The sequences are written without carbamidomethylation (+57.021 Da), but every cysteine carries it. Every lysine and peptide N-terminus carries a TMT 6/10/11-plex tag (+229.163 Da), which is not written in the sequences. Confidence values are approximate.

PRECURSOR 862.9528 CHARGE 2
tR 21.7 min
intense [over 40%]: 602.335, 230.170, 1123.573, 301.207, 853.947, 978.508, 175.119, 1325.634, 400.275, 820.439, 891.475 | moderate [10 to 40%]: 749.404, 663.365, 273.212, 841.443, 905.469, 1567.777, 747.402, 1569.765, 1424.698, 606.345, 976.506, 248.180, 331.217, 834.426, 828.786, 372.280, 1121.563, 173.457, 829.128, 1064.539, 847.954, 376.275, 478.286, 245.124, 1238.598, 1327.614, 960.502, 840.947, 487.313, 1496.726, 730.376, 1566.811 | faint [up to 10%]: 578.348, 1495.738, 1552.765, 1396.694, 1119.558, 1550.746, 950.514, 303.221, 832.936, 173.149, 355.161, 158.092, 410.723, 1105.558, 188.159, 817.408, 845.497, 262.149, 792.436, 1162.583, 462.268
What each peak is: 175.119 y1 +R; 262.149 y2 +S; 462.268 y4 +SI; 747.402 y7 +PST; 834.426 y8 +S; 905.469 y9 +A; 976.506 y10 +A; 1123.573 y11 +F; 1238.598 y12 +D; 1325.634 y13 +S; 1424.698 y14 +V; 301.207 b1 +A; 400.275 b2 +V; 602.335 b4 +SD; 749.404 b5 +F; 820.439 b6 +A; 891.475 b7 +A; 978.508 b8 +S; 1162.583 b10 +PS; 158.092 y1-NH3; 245.124 y2-NH3; 730.376 y7-NH3; 817.408 y8-NH3; 1105.558 y11-H2O; 960.502 b8-H2O; 273.212 a1; 372.280 a2; 950.514 a8; 853.947 parent-H2O++; 230.170 intact tag
Peptide: AVSDFAASPSTSISR - secure, 99%
Formula: C71[13C]4H122N19[15N]O26
Theoretical neutral mass: 1723.8944 Da
Mass error: -1.9 ppm
Explained intensity: 67%
Backbone bonds with an ion: 12 of 14
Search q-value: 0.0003
Neutral mass: 1723.891 Da
Residues whose order the peaks leave open: P9-S10, S12-I13

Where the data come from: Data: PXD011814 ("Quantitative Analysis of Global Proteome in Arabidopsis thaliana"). The sample originates from Arabidopsis thaliana. Sample conditions: material: seedling. The digestion used trypsin. The measurements used Q Exactive as the mass spectrometer and HCD for fragmentation.